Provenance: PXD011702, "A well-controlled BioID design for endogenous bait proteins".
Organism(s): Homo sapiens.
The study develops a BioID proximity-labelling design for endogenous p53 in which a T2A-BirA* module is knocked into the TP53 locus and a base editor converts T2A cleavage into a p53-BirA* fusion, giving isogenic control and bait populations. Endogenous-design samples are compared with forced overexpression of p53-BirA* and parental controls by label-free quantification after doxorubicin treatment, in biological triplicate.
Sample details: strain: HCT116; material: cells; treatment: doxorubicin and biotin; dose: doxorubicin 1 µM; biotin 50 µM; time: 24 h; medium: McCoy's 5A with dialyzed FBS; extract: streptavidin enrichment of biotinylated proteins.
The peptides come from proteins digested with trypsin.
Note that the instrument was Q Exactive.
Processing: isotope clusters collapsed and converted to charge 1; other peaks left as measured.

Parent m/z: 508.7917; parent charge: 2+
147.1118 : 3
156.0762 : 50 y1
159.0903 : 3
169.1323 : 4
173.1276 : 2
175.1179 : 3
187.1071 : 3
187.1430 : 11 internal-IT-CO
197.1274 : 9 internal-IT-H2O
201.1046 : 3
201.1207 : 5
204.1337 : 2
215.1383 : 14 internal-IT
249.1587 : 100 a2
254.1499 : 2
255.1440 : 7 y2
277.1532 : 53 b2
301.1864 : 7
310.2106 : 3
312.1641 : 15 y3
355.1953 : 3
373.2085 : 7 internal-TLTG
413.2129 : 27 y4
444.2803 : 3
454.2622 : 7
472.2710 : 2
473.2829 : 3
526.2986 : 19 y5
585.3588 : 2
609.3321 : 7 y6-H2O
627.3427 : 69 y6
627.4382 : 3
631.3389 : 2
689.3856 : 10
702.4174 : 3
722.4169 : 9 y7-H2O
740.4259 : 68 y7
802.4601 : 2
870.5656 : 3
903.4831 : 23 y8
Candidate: IYITLTGVH
Probability: 99%
Alternative assignments: none in contention
Modified residues: none; Elemental formula: C48H77N11O13; Precursor error: -1.4 ppm; Matched intensity: 86%; Backbone bonds with an ion: 8 of 8; Protein match: Calcyclin-binding protein (CACYBP, Q9HB71); Position in protein: 89-97; Organism: Homo sapiens; Observed mass: 1015.569 Da; Order taken from the database: none